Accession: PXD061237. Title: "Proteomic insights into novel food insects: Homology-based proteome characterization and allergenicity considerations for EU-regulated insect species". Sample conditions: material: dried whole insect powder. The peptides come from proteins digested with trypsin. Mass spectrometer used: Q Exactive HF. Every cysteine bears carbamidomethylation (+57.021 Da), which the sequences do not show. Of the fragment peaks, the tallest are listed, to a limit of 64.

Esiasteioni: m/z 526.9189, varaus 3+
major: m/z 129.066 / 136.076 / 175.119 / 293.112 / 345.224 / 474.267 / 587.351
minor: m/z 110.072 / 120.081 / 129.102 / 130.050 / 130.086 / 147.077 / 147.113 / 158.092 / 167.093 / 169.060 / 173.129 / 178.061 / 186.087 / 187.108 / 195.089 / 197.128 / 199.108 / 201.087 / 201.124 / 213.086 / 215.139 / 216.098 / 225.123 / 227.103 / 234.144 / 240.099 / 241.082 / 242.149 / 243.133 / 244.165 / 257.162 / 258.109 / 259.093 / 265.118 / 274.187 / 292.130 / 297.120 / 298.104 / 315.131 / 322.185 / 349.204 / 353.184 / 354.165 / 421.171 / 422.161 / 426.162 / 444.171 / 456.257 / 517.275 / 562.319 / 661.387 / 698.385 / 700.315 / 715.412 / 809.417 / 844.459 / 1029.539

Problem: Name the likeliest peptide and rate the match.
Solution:
* GAYEEGQEQLEAVR (99%)

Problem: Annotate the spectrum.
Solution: 129.066 [b(2)], 136.076 [Imm-Y], 158.092 [y(1)-NH3], 175.119 [y(1)], 186.087 [internal-GQ], 201.087 [internal-EA], 215.139 [internal-LE-CO], 225.123 [internal-LE-H2O], 240.099 [internal-QE-H2O], 241.082 [internal-EE-H2O], 242.149 [internal-QL], 243.133 [internal-LE], 257.162 [y(2)-NH3], 258.109 [internal-QE], 259.093 [internal-EE], 265.118 [internal-YE-CO], 274.187 [y(2)], 292.130 [b(3)], 293.112 [internal-YE], 297.120 [internal-EGQ-H2O], 315.131 [internal-EGQ], 345.224 [y(3)], 349.204 [y(6)-H2O++], 421.171 [b(4)], 444.171 [internal-EEGQ], 456.257 [y(4)-H2O], 474.267 [y(4)], 587.351 [y(5)], 698.385 [y(6)-NH3], 715.412 [y(6)], 844.459 [y(7)], 1029.539 [y(9)]